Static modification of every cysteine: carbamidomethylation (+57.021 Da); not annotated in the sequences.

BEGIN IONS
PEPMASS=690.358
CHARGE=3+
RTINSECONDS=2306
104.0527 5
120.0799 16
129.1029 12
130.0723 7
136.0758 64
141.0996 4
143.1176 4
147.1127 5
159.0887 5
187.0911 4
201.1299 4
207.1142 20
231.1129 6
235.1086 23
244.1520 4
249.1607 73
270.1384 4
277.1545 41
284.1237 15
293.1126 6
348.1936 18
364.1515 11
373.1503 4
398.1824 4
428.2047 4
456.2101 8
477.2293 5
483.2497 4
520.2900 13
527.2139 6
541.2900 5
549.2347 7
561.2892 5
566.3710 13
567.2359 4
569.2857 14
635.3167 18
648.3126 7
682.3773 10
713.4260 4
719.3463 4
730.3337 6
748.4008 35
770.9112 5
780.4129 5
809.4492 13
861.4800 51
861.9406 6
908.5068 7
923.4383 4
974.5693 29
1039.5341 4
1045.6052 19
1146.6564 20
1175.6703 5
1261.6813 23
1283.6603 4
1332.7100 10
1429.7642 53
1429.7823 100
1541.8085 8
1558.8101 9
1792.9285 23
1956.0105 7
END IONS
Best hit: LYAYEPADTALLLDNMKK
Estimated probability: 99%
Modifications: none
Calculated mass: 2068.0551 Da
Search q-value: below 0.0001
Species: Homo sapiens
Identified fragments:
* 147.1127 = y1
* 520.2900 = y4
* 635.3167 = y5
* 748.4008 = y6
* 861.4800 = y7
* 974.5693 = y8
* 1045.6052 = y9
* 1146.6564 = y10
* 1261.6813 = y11
* 1332.7100 = y12
* 1429.7642 = y13
* 1558.8101 = y14
* 277.1545 = b2
* 348.1936 = b3
* 129.1029 = y1-H2O
* 770.9112 = y14-H2O++
* 249.1607 = a2
* 207.1142 = YA-CO internal
* 235.1086 = YA internal
* 284.1237 = PAD internal
* 293.1126 = YE internal
* 364.1515 = AYE internal
* 456.2101 = PADTA internal
* 527.2139 = YAYE internal
* 104.0527 = Imm-M
* 136.0758 = Imm-Y

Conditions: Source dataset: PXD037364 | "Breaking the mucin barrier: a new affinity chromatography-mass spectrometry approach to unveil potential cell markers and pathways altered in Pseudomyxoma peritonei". The study's record names Homo sapiens and Trypanosoma cruzi cruzi. Proteolytic enzyme: trypsin. The instrument in this experiment was TripleTOF 6600.